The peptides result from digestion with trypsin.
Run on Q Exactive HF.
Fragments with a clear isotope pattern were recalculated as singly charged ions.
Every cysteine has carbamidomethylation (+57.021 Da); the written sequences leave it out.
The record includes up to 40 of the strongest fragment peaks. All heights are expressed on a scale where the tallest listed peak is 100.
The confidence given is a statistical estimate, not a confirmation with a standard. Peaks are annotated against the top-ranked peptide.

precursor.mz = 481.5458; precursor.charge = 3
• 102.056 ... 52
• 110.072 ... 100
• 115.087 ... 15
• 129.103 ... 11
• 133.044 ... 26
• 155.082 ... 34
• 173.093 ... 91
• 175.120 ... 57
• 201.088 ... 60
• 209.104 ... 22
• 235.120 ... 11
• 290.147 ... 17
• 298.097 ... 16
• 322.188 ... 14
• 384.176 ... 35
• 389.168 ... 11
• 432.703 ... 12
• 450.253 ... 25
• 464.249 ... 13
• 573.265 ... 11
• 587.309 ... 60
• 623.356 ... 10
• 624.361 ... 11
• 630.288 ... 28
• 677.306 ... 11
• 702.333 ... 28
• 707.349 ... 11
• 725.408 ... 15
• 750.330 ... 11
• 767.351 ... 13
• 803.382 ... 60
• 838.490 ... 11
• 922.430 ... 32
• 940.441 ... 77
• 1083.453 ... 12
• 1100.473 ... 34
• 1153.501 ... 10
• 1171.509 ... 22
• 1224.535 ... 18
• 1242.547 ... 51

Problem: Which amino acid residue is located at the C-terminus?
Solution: It is arginine (R).

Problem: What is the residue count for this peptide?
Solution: Length: 12 residues.

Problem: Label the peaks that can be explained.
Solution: immonium H (110.072), a2+ (173.093), y7+ (940.441), y6+ (803.382), b2+ (201.088), y4+ (587.309), y1+ (175.120), immonium E (102.056), y10+ (1242.547), y8+ (1100.473), y7-H2O+ (922.430), y5+ (702.333), immonium C(cam) (133.044), y9+ (1171.509), y10-H2O+ (1224.535), int CH (298.097), y2+ (322.188), y8-NH3+ (1083.453), y9-H2O+ (1153.501)

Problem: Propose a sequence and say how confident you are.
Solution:
#1 AEAACHTDHQFR, 99%

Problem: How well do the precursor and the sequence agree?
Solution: -0.1 ppm, based on a calculated m/z of 481.5458.

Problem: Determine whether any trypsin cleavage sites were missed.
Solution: Missed cleavages: none.

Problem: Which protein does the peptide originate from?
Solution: Erythromycin esterase (SRIMR7_38240, A0ABY3ZD41), residues 253 to 264.

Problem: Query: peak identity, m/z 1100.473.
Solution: The ion observed at m/z 1100.473 is y8+. It represents the last 8 residues (CHTDHQFR), charge 1+.